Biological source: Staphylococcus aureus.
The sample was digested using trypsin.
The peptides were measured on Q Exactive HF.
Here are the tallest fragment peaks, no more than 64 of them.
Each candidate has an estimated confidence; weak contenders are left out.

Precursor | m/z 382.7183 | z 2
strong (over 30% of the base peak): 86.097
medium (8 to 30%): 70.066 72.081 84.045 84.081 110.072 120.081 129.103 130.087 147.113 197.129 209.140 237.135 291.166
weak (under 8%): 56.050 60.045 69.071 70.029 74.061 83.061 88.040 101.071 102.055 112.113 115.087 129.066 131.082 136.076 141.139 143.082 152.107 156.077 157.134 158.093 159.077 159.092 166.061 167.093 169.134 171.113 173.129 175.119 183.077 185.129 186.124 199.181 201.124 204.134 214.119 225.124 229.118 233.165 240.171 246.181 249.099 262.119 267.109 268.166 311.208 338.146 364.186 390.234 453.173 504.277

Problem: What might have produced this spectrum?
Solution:
#1 IFNVSGK (confidence 99%)

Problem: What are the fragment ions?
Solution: y1 (147.113) | y2 (204.134) | y3 (291.166) | y4 (390.234) | y5 (504.277) | y1-H2O (129.103) | y1-NH3 (130.087) | y2-H2O (186.124) | a2 (233.165) | internal NV (214.119) | internal FN (262.119) | immonium S (60.045) | immonium V (72.081) | immonium K-NH3 (84.081) | immonium L/I (86.097) | immonium F (120.081)

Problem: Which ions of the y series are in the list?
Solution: y1, y2, y3, y4 and y5.

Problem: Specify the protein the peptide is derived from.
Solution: Uncharacterized protein (E2D9B4), residues 388 to 394; the same sequence is also encoded elsewhere (other genes: 9).

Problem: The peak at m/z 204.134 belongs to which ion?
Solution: The ion y2 gives the peak at m/z 204.134; it corresponds to the last 2 residues (GK), charge 1+.

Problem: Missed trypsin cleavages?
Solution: Zero.